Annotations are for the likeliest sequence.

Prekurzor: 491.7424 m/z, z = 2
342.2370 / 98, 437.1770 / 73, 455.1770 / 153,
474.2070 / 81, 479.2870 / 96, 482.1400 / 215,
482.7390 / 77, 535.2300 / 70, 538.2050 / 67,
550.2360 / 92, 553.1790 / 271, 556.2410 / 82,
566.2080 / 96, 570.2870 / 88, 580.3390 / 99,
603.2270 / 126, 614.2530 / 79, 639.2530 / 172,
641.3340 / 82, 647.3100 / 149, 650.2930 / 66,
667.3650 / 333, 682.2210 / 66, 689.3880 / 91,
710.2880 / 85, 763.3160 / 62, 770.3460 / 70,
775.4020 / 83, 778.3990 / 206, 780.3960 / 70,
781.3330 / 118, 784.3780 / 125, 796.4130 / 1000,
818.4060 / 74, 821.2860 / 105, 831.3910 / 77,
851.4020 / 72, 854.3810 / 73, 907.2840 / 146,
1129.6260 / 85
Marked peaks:
- 342.2370: y_3 +PLL
- 479.2870: y_4 +H
- 580.3390: y_5 +T
- 667.3650: y_6 +S
- 796.4130: y_7 +E
- 851.4020: b_8
- 778.3990: y_7-H2O
- 482.7390: prec-H2O 2+
- 455.1770: int(ESTH)
Top hit: GEESTHPLL (confident, 99%)
Modified residues: none
Molecular formula: C42H67N11O16
Calculated mass: 981.4767 Da
Matched intensity: 40%
Cleavages seen: 6 of 8
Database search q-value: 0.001
Organism: Homo sapiens
Precursor neutral mass: 981.470 Da

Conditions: The origin of the sample is Homo sapiens. Experimental condition: material: pleural effusion cells; clinical group: epithelioid malignant pleural mesothelioma; extract: HLA class I peptides (W6/32 immunoprecipitation). The experiment did not involve protease digestion of the sample. Data acquired on Bruker Daltonics timsTOF series.